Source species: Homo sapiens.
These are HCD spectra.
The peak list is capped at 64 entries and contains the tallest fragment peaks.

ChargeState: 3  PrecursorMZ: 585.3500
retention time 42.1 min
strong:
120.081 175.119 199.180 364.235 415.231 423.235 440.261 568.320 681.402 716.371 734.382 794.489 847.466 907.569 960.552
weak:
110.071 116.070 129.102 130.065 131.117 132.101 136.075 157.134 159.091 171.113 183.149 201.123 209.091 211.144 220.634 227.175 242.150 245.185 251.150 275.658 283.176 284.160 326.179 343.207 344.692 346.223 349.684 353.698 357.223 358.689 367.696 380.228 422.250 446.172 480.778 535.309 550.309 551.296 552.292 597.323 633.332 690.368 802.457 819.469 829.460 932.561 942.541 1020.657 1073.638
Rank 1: HLLPDGTLLLLQPPAR
Confidence: 99%
Competing matches: n/a
Modified residues: none
Elemental formula: C81H136N22O21
Monoisotopic mass: 1753.0250 Da
Mass error: +1.8 ppm
Backbone bonds with an ion: 11 of 15
Matched peaks: 175.119 y1, 343.207 y3, 440.261 y4, 220.634 y4++, 568.320 y5, 681.402 y6, 794.489 y7, 907.569 y8, 1020.657 y9, 251.150 b2, 364.235 b3, 633.332 b6, 734.382 b7, 367.696 b7++, 847.466 b8, 960.552 b9, 480.778 b9++, 1073.638 b10, 326.179 y3-NH3, 422.250 y4-H2O, 423.235 y4-NH3, 551.296 y5-NH3, 346.223 b3-H2O, 716.371 b7-H2O, 358.689 b7-H2O++, 829.460 b8-H2O, 415.231 b8-H2O++, 942.541 b9-H2O, 819.469 a8, 932.561 a9, 183.149 LP-CO internal, 199.180 LL-CO internal, 211.144 LP internal, 227.175 LL internal, 242.150 LQ internal, 597.323 PDGTLL internal, 110.071 imm(H)